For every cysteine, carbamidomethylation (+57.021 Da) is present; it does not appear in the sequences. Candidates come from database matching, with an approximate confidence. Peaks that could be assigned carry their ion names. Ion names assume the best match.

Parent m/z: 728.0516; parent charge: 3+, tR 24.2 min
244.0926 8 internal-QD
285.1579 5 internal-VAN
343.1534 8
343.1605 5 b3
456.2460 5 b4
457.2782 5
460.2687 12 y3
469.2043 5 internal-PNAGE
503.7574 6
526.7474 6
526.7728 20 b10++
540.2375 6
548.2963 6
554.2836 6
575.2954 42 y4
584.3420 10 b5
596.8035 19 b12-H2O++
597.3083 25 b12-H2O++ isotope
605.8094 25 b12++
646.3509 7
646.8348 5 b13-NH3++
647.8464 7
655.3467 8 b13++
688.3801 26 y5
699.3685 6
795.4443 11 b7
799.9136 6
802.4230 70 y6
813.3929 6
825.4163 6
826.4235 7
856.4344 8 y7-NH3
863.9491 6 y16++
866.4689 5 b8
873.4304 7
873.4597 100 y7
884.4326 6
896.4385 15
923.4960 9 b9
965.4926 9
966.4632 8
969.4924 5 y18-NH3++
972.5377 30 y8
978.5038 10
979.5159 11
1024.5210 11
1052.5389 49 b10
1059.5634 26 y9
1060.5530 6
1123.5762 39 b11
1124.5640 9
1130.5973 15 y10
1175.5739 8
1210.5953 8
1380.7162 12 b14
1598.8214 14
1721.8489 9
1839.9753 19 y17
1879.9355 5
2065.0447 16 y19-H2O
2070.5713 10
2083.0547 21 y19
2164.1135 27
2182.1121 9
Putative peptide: VQDLKPNAGEASVANLDWVR
ID confidence: confident, 99%
Mods: none
Calculated mass: 2181.1178 Da
Mass error: +6.9 ppm
Share of listed intensity explained: 71%
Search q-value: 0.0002

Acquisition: Digestion was done with trypsin. Data were collected on timsTOF Pro.